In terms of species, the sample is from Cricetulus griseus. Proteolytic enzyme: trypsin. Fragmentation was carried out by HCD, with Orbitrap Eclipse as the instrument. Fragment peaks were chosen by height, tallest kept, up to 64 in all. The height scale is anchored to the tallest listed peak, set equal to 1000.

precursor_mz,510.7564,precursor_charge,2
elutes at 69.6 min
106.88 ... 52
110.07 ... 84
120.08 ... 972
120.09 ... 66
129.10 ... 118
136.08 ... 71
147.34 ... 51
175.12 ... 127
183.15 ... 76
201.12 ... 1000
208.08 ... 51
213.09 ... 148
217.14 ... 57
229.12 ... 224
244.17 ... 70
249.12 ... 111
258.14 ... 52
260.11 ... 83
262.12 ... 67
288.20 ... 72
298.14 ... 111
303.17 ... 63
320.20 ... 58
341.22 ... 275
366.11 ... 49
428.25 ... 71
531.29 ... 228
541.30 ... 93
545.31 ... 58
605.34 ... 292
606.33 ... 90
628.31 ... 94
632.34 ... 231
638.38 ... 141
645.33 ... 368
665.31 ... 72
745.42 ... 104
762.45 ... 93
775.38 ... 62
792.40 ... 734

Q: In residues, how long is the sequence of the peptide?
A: It contains 8 residues.

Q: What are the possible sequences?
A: DIFNNEIR
How sure: high

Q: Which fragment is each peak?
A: 120.08 -> immonium F | 175.12 -> y1 | 201.12 -> a2 | 229.12 -> b2 | 262.12 -> int FN | 288.20 -> y2 | 531.29 -> y4 | 628.31 -> y5-NH3 | 645.33 -> y5 | 775.38 -> y6-NH3 | 792.40 -> y6

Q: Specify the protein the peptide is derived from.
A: Mixed lineage kinase domain-like (Mlkl, G3I373), residues 233 to 240.

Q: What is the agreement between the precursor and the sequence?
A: The calculated m/z equals 510.7591; accordingly, the error equals -5.2 ppm.

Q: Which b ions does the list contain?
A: b2.

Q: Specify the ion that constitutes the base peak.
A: The ion a2 accounts for m/z 201.12: the first 2 residues (DI), charge 1+, minus CO.